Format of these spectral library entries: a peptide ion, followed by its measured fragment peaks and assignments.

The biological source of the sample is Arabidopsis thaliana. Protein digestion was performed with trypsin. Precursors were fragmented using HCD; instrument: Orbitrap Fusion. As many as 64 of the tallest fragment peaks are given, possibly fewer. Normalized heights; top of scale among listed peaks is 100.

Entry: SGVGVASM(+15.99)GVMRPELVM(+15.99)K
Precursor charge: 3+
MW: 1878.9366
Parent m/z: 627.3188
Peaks
(117.07,6) [a2]
(129.10,53) [y1-H2O]
(130.09,7) [y1-NH3]
(136.07,6)
(145.06,11) [b2]
(147.11,22) [y1]
(157.10,15) [int GV]
(181.62,12)
(199.11,24)
(200.14,6)
(211.14,9)
(226.12,15) [b3-H2O]
(228.14,11) [int GVA]
(230.15,14) [y2-CH4SO]
(235.07,9) [int SM(+15.99)]
(244.13,31) [b3]
(256.16,6) [int VGV]
(273.16,6) [a4]
(278.15,13)
(283.14,10) [b4-H2O]
(294.15,23) [y2]
(298.18,10)
(301.15,38) [b4]
(355.20,7)
(372.23,21) [a5]
(382.21,6) [b5-H2O]
(393.22,7) [y3]
(400.22,9) [b5]
(528.28,14)
(588.32,11) [y10^2+]
(594.31,6)
(599.35,47)
(599.98,13)
(621.32,6) [parent-H2O^3+]
(641.35,8)
(661.84,7) [y11^2+]
(673.35,44) [y12-CH4SO^2+]
(676.87,31)
(699.86,9)
(705.35,41) [y12^2+]
(708.87,100) [y13-CH4SO^2+]
(716.86,6)
(717.36,9)
(731.86,7) [y13-H2O^2+]
(732.40,5) [y6]
(740.87,93) [y13^2+]
(754.92,31)
(758.40,18) [y14-CH4SO^2+]
(766.84,6)
(786.92,100) [y15-CH4SO^2+]
(790.41,16) [y14^2+]
(818.92,95) [y15^2+]
(955.55,6) [y8-CH4SO]
(1019.55,12) [y8]
(1024.53,6)
(1089.53,6)
(1111.63,10) [y10-CH4SO]
(1175.63,19) [y10]
(1187.61,11)
(1244.62,7)
(1258.65,6)
(1259.67,7)
(1279.69,10)
(1343.68,10)
Match confidence: confident, 98%